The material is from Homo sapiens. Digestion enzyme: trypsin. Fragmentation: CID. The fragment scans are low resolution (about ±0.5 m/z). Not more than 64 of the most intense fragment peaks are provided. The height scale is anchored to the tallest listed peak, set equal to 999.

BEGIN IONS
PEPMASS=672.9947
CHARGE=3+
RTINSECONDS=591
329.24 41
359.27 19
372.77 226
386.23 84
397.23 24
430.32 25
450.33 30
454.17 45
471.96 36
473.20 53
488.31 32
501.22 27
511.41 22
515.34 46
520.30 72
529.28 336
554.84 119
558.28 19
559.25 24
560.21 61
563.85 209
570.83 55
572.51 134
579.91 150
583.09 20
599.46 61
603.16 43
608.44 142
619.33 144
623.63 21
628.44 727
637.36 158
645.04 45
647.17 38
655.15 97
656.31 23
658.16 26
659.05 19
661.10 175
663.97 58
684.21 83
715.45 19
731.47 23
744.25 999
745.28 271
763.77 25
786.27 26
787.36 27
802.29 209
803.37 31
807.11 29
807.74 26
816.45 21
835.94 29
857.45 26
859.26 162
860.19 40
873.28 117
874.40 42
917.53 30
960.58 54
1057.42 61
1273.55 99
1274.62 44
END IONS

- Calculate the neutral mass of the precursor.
  Using (m/z − 1.00728) × 3, the mass is 2015.962 Da.

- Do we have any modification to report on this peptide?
  Yes, the peptide is modified: a TMT 6/10/11-plex tag on the N-terminus.

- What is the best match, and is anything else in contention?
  {"[+229.1629]-AAEATEGPTSEPSSSGPGR": "secure"}

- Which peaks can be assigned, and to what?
  y8	744.25
b11-H2O(2+)	628.44
b9(2+)	529.28
y8 iso1	745.28
y8(2+)	372.77
b10-H2O(2+)	563.85
b6	802.29
b7 or y18(2+)	859.26
b11(2+)	637.36
y12(2+)	579.91
y13(2+)	608.44
b10(2+)	572.51
y9	873.28
b11	1273.55
y4	386.23
b9	1057.42
y6	560.21
b11 iso1	1274.62
y9 iso1	874.40
y3	329.24
y7	647.17
b6 iso1	803.37
b3	501.22
b14-H2O(2+)	763.77
b15(2+)	816.45

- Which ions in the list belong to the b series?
  b3, b6, b9, b10, b11 and b15.

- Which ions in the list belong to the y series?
  y3, y4, y6, y7, y8, y9, y12 and y13.

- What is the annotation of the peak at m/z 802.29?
  m/z 802.29 = b6; the first 6 residues (AAEATE), charge 1+.

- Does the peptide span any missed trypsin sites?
  No site was missed.